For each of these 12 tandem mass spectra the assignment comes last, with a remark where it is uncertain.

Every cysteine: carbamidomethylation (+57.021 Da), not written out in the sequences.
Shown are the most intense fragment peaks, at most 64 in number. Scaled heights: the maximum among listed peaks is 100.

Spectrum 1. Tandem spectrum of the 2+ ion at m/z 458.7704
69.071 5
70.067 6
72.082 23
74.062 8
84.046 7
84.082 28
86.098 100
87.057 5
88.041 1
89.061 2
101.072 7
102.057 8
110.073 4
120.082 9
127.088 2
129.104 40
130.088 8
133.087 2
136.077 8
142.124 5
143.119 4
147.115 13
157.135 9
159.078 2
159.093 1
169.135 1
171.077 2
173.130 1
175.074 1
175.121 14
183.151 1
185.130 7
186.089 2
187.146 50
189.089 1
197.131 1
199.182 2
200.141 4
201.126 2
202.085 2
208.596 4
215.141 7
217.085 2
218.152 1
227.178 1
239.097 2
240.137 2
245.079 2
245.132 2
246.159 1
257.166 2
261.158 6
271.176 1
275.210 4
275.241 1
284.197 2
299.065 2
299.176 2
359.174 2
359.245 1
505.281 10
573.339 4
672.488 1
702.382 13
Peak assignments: y1 +K 147.115, y2 +N 261.158, y4 +ML 505.281, b2 +[Acetyl]-KQ 299.176, y1-H2O 129.104, y1-NH3 130.088, a1 143.119, a2 271.176, int. MLN 359.174, imm. Q-NH3 84.046, imm. K-NH3 84.082, imm. L/I 86.098, imm. N 87.057, imm. Q 101.072
Match: [Acetyl]-KQIMLNK
Certainty: very likely, 95%

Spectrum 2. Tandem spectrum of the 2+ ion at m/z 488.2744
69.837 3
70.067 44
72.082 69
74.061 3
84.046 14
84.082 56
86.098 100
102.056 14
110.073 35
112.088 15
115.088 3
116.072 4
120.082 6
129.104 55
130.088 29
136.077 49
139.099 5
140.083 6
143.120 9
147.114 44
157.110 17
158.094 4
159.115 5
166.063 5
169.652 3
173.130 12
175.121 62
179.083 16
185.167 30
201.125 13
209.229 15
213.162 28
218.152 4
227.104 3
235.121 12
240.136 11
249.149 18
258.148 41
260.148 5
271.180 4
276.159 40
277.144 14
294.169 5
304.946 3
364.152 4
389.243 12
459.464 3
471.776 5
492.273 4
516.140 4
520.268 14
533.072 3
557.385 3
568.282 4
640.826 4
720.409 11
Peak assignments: none made
Match: unassigned

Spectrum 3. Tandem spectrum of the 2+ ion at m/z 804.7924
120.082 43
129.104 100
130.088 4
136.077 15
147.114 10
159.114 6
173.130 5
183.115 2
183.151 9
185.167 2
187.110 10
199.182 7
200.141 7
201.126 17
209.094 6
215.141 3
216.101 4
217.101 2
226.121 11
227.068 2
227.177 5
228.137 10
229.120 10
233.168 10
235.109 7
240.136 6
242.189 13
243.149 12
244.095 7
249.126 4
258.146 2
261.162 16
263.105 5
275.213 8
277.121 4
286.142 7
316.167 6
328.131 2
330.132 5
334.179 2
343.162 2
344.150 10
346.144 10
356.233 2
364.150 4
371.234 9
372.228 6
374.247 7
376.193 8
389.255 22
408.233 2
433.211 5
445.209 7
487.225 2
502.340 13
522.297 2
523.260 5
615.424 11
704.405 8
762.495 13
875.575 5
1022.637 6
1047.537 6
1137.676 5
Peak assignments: none made
Match: no reliable match

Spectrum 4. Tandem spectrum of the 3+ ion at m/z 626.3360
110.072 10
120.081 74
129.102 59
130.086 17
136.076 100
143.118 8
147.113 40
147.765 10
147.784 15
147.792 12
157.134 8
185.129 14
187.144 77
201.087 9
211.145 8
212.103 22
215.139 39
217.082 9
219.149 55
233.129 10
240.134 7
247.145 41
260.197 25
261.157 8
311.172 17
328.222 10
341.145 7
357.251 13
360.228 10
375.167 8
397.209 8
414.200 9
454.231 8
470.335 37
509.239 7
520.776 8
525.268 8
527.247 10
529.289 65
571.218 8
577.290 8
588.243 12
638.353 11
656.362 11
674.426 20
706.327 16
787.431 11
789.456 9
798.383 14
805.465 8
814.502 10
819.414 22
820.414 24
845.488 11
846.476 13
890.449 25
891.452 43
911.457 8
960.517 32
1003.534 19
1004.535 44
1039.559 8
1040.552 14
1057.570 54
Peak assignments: y1 +K 147.113, y2 +L 260.197, y3(2+) +I 187.144, y4 +P 470.335, y6 +GF 674.426, y7 +N[Deamidated] 789.456, y8 +G 846.476, y9 +N 960.517, y10 +P 1057.570, y10(2+) 529.289, b2 +TL 215.139, b3 +L 328.222, b7 656.362, y1-H2O 129.102, y1-NH3 130.086, y10-NH3 1040.552, y10-NH3(2+) 520.776, b7-H2O 638.353, int. LA-CO 157.134, int. LA 185.129, int. AE 201.087, int. PI 211.145, int. PN 212.103, int. YPN 375.167, int. PNGN[Deamidated]GF 588.243, imm. F 120.081, imm. Y 136.076
Match: TLLAEAGYPNGN[Deamidated]GFPILK selected as M+1
Certainty: very likely, 95%

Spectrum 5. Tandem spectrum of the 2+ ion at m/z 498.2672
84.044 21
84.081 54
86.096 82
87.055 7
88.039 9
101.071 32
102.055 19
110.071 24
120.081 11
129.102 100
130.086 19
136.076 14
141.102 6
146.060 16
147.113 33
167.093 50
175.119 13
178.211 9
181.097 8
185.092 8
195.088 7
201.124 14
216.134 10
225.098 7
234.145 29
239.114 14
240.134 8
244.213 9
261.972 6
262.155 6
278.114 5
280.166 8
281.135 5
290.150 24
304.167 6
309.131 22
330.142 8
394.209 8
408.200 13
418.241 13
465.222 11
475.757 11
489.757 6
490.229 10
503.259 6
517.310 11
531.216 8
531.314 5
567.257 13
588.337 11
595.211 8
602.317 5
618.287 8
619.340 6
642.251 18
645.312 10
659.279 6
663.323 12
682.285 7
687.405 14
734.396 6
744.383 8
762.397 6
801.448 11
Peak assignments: none made
Match: unknown

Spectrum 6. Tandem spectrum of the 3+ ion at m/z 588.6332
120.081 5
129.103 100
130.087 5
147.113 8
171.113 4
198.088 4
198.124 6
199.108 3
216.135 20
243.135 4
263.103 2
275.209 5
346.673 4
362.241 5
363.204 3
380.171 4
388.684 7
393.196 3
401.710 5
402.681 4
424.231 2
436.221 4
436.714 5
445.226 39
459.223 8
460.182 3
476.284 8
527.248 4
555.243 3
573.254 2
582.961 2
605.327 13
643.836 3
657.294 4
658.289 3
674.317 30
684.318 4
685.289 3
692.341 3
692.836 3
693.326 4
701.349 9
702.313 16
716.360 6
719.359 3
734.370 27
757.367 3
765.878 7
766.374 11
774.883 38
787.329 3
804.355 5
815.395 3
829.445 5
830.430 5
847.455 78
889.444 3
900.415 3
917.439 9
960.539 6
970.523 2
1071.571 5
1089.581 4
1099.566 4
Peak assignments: none made
Match: not identified

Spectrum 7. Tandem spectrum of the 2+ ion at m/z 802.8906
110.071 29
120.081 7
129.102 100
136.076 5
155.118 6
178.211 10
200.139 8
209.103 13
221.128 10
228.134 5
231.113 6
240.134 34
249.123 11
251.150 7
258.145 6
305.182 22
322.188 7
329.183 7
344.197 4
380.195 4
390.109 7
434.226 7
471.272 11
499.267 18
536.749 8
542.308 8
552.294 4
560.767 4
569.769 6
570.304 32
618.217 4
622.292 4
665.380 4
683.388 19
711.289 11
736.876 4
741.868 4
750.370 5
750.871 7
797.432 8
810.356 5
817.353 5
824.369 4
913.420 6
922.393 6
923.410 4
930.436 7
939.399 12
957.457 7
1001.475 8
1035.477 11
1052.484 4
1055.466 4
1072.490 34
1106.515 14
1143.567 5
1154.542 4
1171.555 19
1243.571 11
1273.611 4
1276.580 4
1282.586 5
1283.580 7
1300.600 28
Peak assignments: y3 +KAS 305.182, y4 +E 434.226, y8 922.393, y9 +I 1035.477, y10 +A 1106.515, y11 +H 1243.571, y11(2+) 622.292, b2 +FT 249.123, b4 +IH 499.267, b5 +A 570.304, b6 +I 683.388, b7 +N 797.432, b8 +C 957.457, b9 +D 1072.490, b9(2+) 536.749, b10 +V 1171.555, b11 +E 1300.600, b13(2+) +KA 750.370, b2-H2O 231.113, b3-H2O 344.197, b5-H2O 552.294, b6-H2O 665.380, b9-NH3 1055.466, b11-H2O 1282.586, b11-NH3 1283.580, a2 221.128, a4 471.272, a5 542.308, a10 1143.567, int. KA 200.139, int. HA 209.103, int. IN 228.134, int. EK-H2O 240.134, int. IH 251.150, int. EK 258.145, int. IHA 322.188, int. EKA 329.183, int. NCD 390.109, imm. H 110.071, imm. F 120.081, b13(2+)+i 750.871, y8+i 923.410
Match: FTIHAINCDVEKAS
Certainty: near certain, 99%

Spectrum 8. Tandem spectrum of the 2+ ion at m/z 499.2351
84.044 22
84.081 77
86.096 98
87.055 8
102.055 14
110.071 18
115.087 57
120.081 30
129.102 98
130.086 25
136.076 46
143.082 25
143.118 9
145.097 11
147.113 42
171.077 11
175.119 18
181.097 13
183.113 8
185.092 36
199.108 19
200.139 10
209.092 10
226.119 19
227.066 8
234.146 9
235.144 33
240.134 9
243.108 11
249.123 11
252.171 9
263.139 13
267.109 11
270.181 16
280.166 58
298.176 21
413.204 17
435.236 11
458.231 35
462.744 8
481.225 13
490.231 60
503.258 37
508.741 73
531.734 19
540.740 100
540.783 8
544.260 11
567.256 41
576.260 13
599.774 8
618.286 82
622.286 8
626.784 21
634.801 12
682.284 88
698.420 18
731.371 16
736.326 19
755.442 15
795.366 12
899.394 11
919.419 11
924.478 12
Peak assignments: none made
Match: unassigned

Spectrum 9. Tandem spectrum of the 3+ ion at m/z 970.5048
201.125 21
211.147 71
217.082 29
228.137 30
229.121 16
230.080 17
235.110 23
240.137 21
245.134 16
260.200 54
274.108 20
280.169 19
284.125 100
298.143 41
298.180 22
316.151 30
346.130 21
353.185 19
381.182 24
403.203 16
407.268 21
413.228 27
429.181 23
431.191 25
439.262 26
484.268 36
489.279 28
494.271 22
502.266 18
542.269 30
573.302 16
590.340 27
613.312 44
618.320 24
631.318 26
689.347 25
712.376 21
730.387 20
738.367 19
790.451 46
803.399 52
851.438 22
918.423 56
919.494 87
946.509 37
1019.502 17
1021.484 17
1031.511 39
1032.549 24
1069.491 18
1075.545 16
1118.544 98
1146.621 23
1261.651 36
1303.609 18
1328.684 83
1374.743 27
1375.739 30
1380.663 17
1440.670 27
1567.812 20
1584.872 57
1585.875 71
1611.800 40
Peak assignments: none made
Match: not identified

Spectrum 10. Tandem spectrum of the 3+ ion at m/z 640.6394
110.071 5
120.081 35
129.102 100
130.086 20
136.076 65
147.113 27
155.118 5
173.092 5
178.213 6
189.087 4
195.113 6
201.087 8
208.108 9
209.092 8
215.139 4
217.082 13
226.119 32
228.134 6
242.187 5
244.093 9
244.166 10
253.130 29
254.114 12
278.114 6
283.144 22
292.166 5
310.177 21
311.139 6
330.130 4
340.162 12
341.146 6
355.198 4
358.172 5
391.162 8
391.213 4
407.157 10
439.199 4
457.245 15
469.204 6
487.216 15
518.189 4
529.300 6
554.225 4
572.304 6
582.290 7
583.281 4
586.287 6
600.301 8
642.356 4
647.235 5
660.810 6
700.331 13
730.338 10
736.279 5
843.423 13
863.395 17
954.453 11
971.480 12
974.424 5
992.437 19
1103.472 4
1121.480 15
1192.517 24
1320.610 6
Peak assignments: none made
Match: none found

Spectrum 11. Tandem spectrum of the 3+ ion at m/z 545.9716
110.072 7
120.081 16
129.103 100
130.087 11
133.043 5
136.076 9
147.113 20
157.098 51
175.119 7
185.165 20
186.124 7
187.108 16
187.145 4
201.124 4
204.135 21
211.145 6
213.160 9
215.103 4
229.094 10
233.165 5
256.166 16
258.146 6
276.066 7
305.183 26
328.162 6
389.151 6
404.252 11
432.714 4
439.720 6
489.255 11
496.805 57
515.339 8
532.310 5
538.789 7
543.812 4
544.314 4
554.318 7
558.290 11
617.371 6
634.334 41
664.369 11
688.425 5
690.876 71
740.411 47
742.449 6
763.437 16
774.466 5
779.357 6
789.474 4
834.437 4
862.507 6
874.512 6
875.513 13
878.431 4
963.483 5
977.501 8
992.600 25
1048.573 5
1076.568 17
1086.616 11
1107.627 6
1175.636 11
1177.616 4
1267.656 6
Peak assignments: y1 +K 147.113, y2 +G 204.135, y3 +T 305.183, y4 +V 404.252, y9 992.600, y9(2+) 496.805, y10 +D 1107.627, y10(2+) 554.318, y11 +C 1267.656, y11(2+) 634.334, y12(2+) +L 690.876, y13(2+) +V 740.411, y1-H2O 129.103, y1-NH3 130.087, y2-H2O 186.124, y2-NH3 187.108, b9-NH3(2+) 558.290, int. VL-CO 185.165, int. VT 201.124, int. VL 213.160, int. VTG 258.146, int. CD 276.066, int. LCD 389.151, int. PHRVVV 688.425, imm. H 110.072, imm. C(cam) 133.043
Match: [Acetyl]-IVLCDPHRVVVTGK selected as M+1
Certainty: very likely, 90%

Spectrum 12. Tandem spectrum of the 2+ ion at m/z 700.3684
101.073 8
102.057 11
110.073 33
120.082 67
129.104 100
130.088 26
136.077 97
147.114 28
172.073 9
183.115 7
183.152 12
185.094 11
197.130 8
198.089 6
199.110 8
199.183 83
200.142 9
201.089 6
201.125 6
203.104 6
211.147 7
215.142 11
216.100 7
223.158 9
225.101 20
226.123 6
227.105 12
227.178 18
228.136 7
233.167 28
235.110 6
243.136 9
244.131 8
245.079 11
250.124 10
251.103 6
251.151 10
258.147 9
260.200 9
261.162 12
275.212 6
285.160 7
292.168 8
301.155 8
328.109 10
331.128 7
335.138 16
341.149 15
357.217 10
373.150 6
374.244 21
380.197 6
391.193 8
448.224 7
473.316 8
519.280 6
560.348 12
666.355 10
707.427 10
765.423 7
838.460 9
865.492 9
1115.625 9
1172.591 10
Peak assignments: y1 +K 147.114, y2 +L 260.200, y3 +N 374.244, y4 +V 473.316, y5 +S 560.348, y7 +MF 838.460, y10 +GNY 1172.591, b2 +II 227.178, y1-H2O 129.104, y1-NH3 130.088, y3-NH3 357.217, a2 199.183, int. GN 172.073, int. NL-CO 200.142, int. NL 228.136, int. FS 235.110, int. IGN 285.160, int. SVN 301.155, int. GNY 335.138, int. IGNY 448.224, imm. F 120.082, imm. Y 136.077
Match: IIGNYMFSVNLK selected as M+1
Certainty: toss-up, 60%
Runners-up: IIGN[Deamidated]YMFSVNLK (long shot, 30%)
The 1 Da shift has two readings: isotope or deamidation.

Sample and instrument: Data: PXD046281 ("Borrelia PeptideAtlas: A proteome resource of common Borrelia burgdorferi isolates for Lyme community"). Sample from Borreliella burgdorferi.